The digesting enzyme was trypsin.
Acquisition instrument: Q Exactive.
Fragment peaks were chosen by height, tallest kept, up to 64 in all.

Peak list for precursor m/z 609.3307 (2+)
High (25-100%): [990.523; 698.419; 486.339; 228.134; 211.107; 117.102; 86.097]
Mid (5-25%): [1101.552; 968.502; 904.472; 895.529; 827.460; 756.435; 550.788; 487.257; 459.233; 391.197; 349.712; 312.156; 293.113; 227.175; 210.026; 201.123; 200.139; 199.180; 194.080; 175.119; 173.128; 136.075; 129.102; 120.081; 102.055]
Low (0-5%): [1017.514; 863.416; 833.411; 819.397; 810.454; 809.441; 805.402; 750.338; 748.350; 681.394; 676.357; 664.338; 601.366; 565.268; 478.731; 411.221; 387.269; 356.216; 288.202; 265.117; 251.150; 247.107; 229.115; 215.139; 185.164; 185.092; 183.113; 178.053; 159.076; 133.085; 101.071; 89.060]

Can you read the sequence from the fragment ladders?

Since the precursor at m/z 609.3307 has charge 2+, its neutral mass is 1216.647 Da.

The y-ion series, read from the C-terminus, with a start of 19.018 (water plus a proton):
y1 175.119: +156.101 = R
y2 288.202: +113.083 = L/I
y3 387.269: +99.067 = V
y4 486.339: +99.070 = V
y5 601.366: +115.027 = D
y6 698.419: +97.053 = P
y7 827.460: +129.041 = E
y8 990.523: +163.063 = Y
Step from the final y ion to the whole peptide (MH+): 227.13 = possibly A + R, or L/I + N, or Q + V (order not shown)

We read the b series from the N-terminus, starting from a proton (1.007):
b2 228.134: +227.127 = possibly A + R, or L/I + N, or Q + V (order not shown)
b3 391.197: +163.063 = Y

Sequence with mass gaps: (227.127 Da)YEPDVVLR. I and L are not distinguished.

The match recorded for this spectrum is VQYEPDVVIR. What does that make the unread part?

227.127 = VQ (calculated 227.127)
Whole peptide: calculated 1216.645 Da, measured 1216.647.

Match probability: 0.99
Peak annotations:
86.097 → immonium L/I
101.071 → immonium Q
102.055 → immonium E
136.075 → immonium Y
175.119 → y1
200.139 → a2
211.107 → b2-NH3
228.134 → b2
265.117 → internal YE-CO
288.202 → y2
293.113 → internal YE
312.156 → internal PDV
349.712 → y6(2+)
387.269 → y3
391.197 → b3
411.221 → internal PDVV
486.339 → y4
487.257 → y8-NH3(2+)
550.788 → y9-H2O(2+)
601.366 → y5
681.394 → y6-NH3
698.419 → y6
827.460 → y7
990.523 → y8
1101.552 → y9-NH3